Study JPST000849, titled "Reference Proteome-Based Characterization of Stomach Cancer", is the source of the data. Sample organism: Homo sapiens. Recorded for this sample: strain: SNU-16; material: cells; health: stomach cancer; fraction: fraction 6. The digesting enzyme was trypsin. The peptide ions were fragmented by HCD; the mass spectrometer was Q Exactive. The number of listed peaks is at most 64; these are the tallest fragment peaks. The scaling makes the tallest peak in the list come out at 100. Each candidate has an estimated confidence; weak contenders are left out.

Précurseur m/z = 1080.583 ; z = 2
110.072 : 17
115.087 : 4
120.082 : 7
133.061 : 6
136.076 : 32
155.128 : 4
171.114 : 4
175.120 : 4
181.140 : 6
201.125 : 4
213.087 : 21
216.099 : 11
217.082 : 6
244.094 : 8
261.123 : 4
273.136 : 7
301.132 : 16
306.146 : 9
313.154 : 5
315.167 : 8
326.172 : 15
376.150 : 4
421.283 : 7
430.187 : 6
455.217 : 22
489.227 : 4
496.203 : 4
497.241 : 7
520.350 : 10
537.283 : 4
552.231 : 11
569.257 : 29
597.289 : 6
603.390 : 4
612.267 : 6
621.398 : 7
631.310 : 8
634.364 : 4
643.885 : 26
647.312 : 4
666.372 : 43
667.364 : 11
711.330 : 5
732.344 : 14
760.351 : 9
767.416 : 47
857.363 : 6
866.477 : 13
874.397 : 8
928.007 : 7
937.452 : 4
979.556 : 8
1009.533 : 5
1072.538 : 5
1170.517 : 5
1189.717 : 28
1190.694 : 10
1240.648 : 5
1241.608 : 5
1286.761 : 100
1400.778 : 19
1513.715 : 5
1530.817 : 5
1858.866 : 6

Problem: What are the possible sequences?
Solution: AAYPDLENPPLLVTPSQQAK[Label:13C(6)15N(2)], probability 0.99

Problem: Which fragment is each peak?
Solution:
y1	155.128
y6	666.372
y7	767.416
y8	866.477
y9	979.556
y11	1189.717
y12	1286.761
y12^2	643.885
y17^2	928.007
y18^2	1009.533
b3	306.146
b6	631.310
b7	760.351
b8	874.397
b8-NH3	857.363
a2	115.087
int. VT	201.125
int. PD	213.087
int. SQ	216.099
int. EN	244.094
int. YP	261.123
int. PSQ	313.154
int. PDL	326.172
int. YPD	376.150
int. PPLL	421.283
int. PDLE	455.217
int. PPLLV	520.350
int. PDLEN	569.257
int. PPLLVT	621.398
immonium Y	136.076

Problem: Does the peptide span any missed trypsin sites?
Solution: None present.